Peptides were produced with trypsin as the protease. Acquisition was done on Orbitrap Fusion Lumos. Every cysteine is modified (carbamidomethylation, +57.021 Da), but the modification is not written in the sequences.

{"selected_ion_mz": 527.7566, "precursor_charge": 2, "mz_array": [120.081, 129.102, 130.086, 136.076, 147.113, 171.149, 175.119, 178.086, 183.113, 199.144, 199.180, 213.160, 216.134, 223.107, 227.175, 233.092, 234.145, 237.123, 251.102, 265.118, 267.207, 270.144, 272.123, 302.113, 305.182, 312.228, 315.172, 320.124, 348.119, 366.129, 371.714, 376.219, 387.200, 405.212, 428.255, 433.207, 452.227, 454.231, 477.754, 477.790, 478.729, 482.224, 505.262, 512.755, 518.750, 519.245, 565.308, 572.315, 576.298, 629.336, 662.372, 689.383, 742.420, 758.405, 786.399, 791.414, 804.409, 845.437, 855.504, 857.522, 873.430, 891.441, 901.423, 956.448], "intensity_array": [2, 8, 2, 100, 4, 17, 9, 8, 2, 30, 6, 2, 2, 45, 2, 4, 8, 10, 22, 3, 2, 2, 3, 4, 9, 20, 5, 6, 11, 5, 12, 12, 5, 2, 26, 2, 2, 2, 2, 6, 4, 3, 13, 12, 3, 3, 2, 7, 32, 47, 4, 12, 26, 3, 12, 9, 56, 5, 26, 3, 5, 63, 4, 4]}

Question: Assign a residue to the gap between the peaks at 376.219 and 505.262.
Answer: gap=129.043; residue=glutamate (E); residue mass=129.043

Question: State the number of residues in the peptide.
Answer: The peptide has 10 residues.

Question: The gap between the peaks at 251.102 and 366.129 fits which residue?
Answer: Gap: 115.027 | Match: serine (S) with formylation | Residue mass: 115.027

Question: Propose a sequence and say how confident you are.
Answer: YSS(fo)LAEAASK (prob. 0.90)

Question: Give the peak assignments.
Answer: 129.10 -> y1-H2O | 130.09 -> y1-NH3 | 136.08 -> Imm-Y | 147.11 -> y1 | 216.13 -> y2-H2O | 223.11 -> a2 | 233.09 -> b2-H2O | 234.15 -> y2 | 251.10 -> b2 | 272.12 -> int AEA | 305.18 -> y3 | 348.12 -> b3-H2O | 366.13 -> b3 | 376.22 -> y4 | 505.26 -> y5 | 518.75 -> precursor-H2O^2 | 519.25 -> precursor-NH3^2 | 576.30 -> y6 | 689.38 -> y7 | 786.40 -> y8-H2O | 804.41 -> y8 | 873.43 -> y9-H2O | 891.44 -> y9